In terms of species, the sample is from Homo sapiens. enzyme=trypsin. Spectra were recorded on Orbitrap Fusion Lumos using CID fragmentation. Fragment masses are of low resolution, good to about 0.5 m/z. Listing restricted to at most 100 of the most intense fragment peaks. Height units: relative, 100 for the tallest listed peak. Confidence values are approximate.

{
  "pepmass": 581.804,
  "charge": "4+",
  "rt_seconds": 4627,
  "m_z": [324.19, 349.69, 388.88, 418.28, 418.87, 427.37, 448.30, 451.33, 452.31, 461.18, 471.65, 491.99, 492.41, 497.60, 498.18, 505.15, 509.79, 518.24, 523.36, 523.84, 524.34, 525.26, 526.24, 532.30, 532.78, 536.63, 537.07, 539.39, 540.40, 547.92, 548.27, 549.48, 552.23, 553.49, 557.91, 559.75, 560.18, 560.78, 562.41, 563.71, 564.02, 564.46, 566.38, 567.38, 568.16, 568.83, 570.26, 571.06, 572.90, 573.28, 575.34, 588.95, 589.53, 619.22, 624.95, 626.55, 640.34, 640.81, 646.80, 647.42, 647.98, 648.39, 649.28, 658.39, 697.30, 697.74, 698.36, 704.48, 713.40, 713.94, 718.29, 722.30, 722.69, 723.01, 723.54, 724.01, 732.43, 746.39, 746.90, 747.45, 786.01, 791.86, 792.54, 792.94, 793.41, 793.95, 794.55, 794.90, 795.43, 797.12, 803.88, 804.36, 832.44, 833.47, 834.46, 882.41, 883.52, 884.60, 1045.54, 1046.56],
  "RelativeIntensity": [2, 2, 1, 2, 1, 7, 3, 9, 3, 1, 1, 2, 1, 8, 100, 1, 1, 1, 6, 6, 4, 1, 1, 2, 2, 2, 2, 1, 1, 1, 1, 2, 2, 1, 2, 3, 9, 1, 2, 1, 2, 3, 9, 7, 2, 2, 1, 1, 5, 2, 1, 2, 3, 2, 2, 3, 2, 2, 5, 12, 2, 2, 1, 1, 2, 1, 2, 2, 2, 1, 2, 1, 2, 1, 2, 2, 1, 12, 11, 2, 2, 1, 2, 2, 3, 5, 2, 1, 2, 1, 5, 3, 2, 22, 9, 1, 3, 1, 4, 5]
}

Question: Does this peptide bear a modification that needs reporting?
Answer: Yes; a TMTpro tag on the N-terminus, a TMTpro tag on K9 and carbamidomethylation on C12.

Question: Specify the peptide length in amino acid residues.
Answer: The peptide has 14 residues.

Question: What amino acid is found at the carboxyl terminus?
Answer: That is arginine (R).

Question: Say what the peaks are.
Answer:
448.30  y3
746.39  y9^2
498.18  y9^3
803.88  y10^2
560.18  y11^3
418.28  b1
532.30  b2
647.42  b3
833.47  b5
1045.54  b7
523.36  b7^2
834.46  b5 M+1

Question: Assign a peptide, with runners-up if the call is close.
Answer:
#1 (tmtpro)-LNDADPDDK(tmtpro)FHC(cam)LR, 99%

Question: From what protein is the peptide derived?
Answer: Serine/threonine-protein kinase PRP4 homolog (PRP4K, Q13523), residues 739 to 752.

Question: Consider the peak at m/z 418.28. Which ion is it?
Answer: The peak at m/z 418.28 comes from b1, that is, the first residue (L), charge 1+.

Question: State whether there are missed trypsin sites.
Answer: 1 in total, after K9.